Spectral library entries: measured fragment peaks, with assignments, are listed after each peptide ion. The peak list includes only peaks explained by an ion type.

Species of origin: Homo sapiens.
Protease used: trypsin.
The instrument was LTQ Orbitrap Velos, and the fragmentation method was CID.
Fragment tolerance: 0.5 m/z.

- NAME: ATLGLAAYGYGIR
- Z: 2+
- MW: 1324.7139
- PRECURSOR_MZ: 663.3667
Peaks
> 268.3, 0.18 [b(3)-H2O]
> 325.3, 0.28 [b(4)-H2O]
> 428.5, 0.17 [a(5)]
> 438.4, 0.30 [b(5)-H2O]
> 456.4, 0.30 [b(5)]
> 508.4, 0.45 [y(4)]
> 527.5, 0.20 [b(6)]
> 565.4, 0.79 [y(5)]
> 566.5, 0.30 [y(5) iso1]
> 577.6, 0.68 [y(11)^2+]
> 580.5, 0.24 [b(7)-H2O]
> 598.5, 0.32 [b(7)]
> 654.7, 0.73 [p-H2O^2+]
> 728.5, 0.62 [y(6)]
> 729.5, 0.27 [y(6) iso1]
> 761.6, 0.29 [b(8)]
> 762.5, 0.17 [b(8) iso1]
> 799.5, 1.00 [y(7)]
> 800.6, 0.56 [y(7) iso1]
> 818.5, 0.20 [b(9)]
> 870.6, 0.95 [y(8)]
> 871.6, 0.59 [y(8) iso1]
> 1040.8, 0.23 [y(10)]
> 1041.8, 0.18 [y(10) iso1]
Estimated confidence: confident